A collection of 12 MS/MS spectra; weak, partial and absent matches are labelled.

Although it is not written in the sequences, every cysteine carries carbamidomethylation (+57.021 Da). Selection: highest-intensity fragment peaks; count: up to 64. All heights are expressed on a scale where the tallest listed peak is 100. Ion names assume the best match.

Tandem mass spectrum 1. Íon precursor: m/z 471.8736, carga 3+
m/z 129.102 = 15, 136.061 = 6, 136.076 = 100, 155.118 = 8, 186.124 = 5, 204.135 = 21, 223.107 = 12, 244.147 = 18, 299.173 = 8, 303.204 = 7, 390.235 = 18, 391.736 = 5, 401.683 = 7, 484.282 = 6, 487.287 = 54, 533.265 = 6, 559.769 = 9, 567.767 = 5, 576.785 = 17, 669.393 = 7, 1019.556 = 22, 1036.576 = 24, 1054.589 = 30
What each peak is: y2 (204.135); y3 (303.204); y4 (390.235); y5 (487.287); y5(2+) (244.147); y1-18 (129.102); y2-18 (186.124); y7-98 (669.393); y10-98(2+) (533.265); y11-98(2+) (576.785); a2 (223.107); imm Y (136.076)
Rank 1: YSS[Phospho]TKS[Phospho]LPSVGK (uncertain); alternatively YS[Phospho]STKS[Phospho]LPSVGK (outside chance); alternatively YSST[Phospho]KS[Phospho]LPSVGK (outside chance); alternatively YSS[Phospho]T[Phospho]KSLPSVGK (outside chance)

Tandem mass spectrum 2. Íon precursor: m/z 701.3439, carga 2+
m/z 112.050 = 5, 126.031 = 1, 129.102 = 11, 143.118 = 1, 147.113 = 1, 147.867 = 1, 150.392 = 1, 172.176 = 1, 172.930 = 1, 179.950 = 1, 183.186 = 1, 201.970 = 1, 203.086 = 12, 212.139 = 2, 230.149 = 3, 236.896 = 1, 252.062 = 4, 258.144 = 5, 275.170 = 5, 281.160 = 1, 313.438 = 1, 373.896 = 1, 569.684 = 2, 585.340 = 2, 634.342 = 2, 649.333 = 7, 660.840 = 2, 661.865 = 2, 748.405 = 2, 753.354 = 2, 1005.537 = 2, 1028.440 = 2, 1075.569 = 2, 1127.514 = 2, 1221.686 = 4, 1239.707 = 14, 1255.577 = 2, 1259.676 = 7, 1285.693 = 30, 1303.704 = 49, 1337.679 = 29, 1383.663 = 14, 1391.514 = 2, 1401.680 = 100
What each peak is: y1 (147.113); y2 (275.170); y6 (649.333); y7 (748.405); y10 (1005.537); b2 (230.149); b7 (753.354); b10 (1028.440); b11 (1127.514); b12 (1255.577); y1-18 (129.102); y2-17 (258.144); b2-18 (212.139); precursor (1401.680)
Rank 1: KTS[Phospho]GSLVGM[Oxidation]AVQK (favoured); alternatively KTSGS[Phospho]LVGM[Oxidation]AVQK (outside chance)

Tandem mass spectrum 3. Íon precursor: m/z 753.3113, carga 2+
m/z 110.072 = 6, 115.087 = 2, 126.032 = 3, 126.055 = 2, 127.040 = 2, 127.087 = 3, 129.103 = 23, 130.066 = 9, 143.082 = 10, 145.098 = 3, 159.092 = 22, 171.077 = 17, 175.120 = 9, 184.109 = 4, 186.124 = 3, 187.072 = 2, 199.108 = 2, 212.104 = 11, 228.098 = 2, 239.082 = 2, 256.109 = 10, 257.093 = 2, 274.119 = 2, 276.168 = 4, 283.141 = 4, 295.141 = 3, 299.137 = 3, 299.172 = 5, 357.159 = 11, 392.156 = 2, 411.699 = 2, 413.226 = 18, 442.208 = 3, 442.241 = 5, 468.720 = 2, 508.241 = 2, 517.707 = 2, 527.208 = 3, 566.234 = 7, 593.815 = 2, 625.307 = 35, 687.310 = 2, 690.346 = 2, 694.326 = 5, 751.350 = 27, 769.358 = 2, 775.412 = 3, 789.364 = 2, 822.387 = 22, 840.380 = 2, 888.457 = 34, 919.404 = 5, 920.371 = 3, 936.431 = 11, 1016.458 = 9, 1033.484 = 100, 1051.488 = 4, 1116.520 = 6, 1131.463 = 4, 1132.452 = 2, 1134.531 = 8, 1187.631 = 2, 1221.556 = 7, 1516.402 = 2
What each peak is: y1 (175.120); y2 (276.168); y3 (413.226); y5 (625.307); y8 (920.371); y9(2+) (517.707); y10 (1131.463); y10(2+) (566.234); b2 (274.119); y6-98 (694.326); y7-98 (751.350); y8-98 (822.387); y8-98(2+) (411.699); y9-98 (936.431); y9-98(2+) (468.720); y10-98 (1033.484); y11-98 (1134.531); y12-98 (1221.556); b2-18 (256.109); b3-18 (357.159); internal PN-28 (184.109); internal TP (199.108); internal PN (212.104); internal PNA (283.141); imm H (110.072); imm W (159.092)
Rank 1: WSTPNAGS[Phospho]PDHTR (secure)

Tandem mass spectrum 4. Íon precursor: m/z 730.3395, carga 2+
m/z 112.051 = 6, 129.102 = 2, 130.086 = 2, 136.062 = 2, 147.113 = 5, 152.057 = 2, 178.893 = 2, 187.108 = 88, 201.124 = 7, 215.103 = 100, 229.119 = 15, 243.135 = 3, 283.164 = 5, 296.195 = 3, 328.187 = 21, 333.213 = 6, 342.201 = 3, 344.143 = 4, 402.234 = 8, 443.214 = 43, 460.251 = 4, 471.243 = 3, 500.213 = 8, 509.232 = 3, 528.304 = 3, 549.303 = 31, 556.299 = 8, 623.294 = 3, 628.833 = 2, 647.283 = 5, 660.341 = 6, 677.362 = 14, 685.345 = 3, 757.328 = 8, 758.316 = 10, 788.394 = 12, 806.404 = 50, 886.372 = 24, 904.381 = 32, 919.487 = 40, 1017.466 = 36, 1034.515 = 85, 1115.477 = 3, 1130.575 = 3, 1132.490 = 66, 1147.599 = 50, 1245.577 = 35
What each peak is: y1 (147.113); y3 (333.213); y4 (500.213); y5 (647.283); y7 (904.381); y8 (1017.466); y8(2+) (509.232); y9 (1132.490); y10 (1245.577); y10(2+) (623.294); b2 (215.103); b3 (328.187); b4 (443.214); b5 (556.299); b6 (685.345); y1-18 (129.102); y1-17 (130.086); y4-98 (402.234); y5-98 (549.303); y6-98 (677.362); y6-18 (757.328); y6-17 (758.316); y7-98 (806.404); y7-18 (886.372); y8-98 (919.487); y8-98(2+) (460.251); y9-98 (1034.515); y10-98 (1147.599); a2 (187.108); a5 (528.304); internal LD-28 (201.124); internal LD (229.119); internal IE (243.135); internal LDI (342.201); internal LDIE (471.243)
Rank 1: DVLDIEQFS[Phospho]SVK (probable); alternatively DVLDIEQFSS[Phospho]VK (outside chance)

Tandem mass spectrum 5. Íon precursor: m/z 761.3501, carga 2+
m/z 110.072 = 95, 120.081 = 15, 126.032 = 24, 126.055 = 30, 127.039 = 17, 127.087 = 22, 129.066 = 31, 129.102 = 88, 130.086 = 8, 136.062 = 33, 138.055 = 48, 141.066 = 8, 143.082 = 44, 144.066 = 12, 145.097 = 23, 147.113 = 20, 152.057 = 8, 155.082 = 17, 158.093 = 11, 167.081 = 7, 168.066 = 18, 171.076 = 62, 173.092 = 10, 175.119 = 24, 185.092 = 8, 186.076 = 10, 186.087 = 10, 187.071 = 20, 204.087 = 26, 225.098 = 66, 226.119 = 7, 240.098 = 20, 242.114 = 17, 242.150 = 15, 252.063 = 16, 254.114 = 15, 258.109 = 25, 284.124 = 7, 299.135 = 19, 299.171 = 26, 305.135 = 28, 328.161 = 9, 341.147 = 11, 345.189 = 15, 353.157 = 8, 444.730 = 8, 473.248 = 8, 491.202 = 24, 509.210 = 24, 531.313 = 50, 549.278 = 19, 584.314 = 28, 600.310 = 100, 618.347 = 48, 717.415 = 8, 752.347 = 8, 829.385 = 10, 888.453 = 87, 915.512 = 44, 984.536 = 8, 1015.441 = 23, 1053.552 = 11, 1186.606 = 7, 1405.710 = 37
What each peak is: y1 (147.113); y5 (531.313); y6 (618.347); y7 (717.415); y9 (915.512); b2 (225.098); b3 (353.157); y1-18 (129.102); y1-17 (130.086); y10-98 (984.536); b5-98 (509.210); precursor-18(2+) (752.347); imm H (110.072)
Rank 1: HSQSS[Phospho]PTVSPSSLK (uncertain); alternatively HSQS[Phospho]SPTVSPSSLK (uncertain)

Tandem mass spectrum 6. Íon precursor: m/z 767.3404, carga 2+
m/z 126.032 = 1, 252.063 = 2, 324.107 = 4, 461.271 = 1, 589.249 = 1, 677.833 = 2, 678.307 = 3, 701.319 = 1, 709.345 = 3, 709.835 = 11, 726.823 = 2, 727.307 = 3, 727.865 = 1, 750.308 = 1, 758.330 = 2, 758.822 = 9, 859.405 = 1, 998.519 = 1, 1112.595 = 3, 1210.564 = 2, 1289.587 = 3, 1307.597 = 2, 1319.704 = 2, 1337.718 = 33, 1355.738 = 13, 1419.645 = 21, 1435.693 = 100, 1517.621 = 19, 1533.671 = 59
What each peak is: y4 (461.271); y10 (1210.564); b2 (324.107); y10-98 (1112.595); b5-98 (589.249); b11-98 (1289.587); precursor-18(2+) (758.330); precursor-17(2+) (758.822); precursor (1533.671)
Rank 1: RS[Phospho]PS[Phospho]VEKESQVK (probable)

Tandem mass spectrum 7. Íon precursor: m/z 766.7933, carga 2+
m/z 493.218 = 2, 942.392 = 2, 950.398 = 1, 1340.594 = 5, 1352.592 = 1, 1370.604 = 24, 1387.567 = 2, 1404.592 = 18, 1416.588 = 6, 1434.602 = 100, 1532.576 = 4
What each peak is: y5 (493.218); y10 (950.398); b10-98 (942.392); precursor (1532.576)
Rank 1: S[Phospho]SRGDSAPSDGGGM[Oxidation]R (outside chance); alternatively SS[Phospho]RGDSAPSDGGGM[Oxidation]R (outside chance)

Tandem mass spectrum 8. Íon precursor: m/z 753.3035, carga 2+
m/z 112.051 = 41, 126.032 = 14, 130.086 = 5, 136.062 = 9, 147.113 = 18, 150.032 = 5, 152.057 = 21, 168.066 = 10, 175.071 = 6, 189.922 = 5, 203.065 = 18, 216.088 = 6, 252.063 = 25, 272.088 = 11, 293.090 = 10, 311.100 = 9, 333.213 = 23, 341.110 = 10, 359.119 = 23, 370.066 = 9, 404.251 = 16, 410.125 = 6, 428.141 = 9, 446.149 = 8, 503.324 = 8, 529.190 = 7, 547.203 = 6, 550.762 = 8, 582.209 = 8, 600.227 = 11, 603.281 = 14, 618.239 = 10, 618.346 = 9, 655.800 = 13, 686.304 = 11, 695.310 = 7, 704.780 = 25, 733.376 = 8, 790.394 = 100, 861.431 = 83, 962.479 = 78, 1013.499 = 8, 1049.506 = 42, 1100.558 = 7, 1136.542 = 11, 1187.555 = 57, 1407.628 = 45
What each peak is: y1 (147.113); y3 (333.213); y4 (404.251); y5 (503.324); y6 (618.346); y7 (733.376); y8 (790.394); y9 (861.431); y10 (962.479); y11 (1049.506); y12 (1136.542); b2 (203.065); b3 (370.066); y1-17 (130.086); y13-98(2+) (603.281); b3-98 (272.088); b4-98 (359.119); b5-98 (446.149); b6-98 (547.203); b7-98 (618.239); a2 (175.071)
Rank 1: SDS[Phospho]SSTAGDDVASVK (probable)

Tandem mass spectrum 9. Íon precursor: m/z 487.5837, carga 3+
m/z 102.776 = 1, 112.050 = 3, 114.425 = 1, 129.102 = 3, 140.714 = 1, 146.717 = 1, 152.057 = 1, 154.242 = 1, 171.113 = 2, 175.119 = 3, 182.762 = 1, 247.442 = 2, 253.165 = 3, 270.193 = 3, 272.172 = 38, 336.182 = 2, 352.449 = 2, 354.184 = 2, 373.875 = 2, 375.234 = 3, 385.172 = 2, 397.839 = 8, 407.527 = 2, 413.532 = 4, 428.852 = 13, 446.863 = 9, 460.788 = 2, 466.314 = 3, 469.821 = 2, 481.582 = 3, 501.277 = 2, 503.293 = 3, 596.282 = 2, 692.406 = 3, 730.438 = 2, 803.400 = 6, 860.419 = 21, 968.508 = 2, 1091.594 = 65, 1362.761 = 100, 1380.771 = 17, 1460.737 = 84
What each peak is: y1 (175.119); y2 (272.172); y6(2+) (385.172); y10(2+) (596.282); b2 (270.193); b4 (466.314); b6 (692.406); y6-98(2+) (336.182); b2-17 (253.165); b10-98 (1091.594); precursor-18(3+) (481.582); precursor (1460.737)
Rank 1: IRPVPESSRS[Phospho]PR (favoured); alternatively IRPVPES[Phospho]SRSPR (outside chance)

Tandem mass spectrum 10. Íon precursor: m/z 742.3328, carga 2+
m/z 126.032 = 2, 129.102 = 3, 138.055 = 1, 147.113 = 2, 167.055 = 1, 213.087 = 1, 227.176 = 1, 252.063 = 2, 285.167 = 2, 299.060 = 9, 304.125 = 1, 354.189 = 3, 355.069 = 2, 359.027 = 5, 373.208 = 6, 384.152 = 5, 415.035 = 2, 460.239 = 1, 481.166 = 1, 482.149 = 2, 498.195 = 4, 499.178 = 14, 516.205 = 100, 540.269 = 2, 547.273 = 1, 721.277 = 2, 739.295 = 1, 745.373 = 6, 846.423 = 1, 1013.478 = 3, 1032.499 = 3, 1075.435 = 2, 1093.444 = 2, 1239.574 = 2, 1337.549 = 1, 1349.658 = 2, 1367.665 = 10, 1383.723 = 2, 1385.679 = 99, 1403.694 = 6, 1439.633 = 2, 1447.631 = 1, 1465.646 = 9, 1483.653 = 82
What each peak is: y1 (147.113); y3 (373.208); y4 (460.239); y5 (547.273); y7 (745.373); y8 (846.423); y9 (1032.499); b2 (285.167); b5 (739.295); b11 (1337.549); y1-18 (129.102); b3-98 (354.189); b4-98 (540.269); b5-18 (721.277); b9-98 (1013.478); b9-18 (1093.444); b11-98 (1239.574); precursor (1483.653)
Rank 1: RQS[Phospho]WTPTSSPEK (probable)

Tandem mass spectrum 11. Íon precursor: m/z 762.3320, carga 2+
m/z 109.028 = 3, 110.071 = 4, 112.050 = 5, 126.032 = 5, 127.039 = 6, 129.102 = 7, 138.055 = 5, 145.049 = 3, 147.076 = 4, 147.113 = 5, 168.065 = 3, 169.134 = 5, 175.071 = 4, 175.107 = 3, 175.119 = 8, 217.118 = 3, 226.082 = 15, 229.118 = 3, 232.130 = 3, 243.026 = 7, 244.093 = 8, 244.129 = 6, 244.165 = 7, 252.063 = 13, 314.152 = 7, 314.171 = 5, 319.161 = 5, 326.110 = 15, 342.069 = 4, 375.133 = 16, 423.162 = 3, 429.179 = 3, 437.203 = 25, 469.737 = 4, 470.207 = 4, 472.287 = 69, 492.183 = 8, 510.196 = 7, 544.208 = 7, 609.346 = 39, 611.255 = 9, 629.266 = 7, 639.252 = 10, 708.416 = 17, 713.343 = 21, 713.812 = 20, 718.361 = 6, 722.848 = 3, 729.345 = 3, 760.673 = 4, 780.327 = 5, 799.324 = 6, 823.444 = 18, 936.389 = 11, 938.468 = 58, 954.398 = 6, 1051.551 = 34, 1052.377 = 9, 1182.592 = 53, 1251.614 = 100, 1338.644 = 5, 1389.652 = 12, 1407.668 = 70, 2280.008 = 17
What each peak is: y1 (175.119); y4 (472.287); y5 (609.346); y6 (708.416); y7 (823.444); y8 (938.468); y8(2+) (469.737); y9 (1051.551); y10 (1182.592); b2 (175.071); b3 (342.069); b9 (1052.377); y11-98 (1251.614); y12-98 (1338.644); b3-98 (244.093); b4-98 (375.133); b9-98 (954.398); a2 (147.076); precursor-98(2+) (713.343); internal ID (229.118); imm H (110.071)
Rank 1: SSS[Phospho]MIDDVHPTVR (probable)

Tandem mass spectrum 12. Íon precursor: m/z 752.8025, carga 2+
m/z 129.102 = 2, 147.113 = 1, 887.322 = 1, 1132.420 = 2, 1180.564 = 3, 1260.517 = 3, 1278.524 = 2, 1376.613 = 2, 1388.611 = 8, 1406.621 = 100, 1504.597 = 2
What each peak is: y1 (147.113); y10 (1180.564); y1-18 (129.102); b7-98 (887.322); b10-98 (1132.420); b11-98 (1260.517); precursor (1504.597)
Rank 1: [Acetyl]-S[Phospho]DEEMRDASSKK (probable)

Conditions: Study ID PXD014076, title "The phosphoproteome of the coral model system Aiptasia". The sample was taken from Exaiptasia diaphana. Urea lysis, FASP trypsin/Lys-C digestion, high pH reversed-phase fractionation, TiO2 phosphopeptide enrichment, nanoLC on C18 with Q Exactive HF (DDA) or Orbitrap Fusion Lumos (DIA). The proteins were cleaved with trypsin. Fragments with a clear isotope pattern were recalculated as singly charged ions.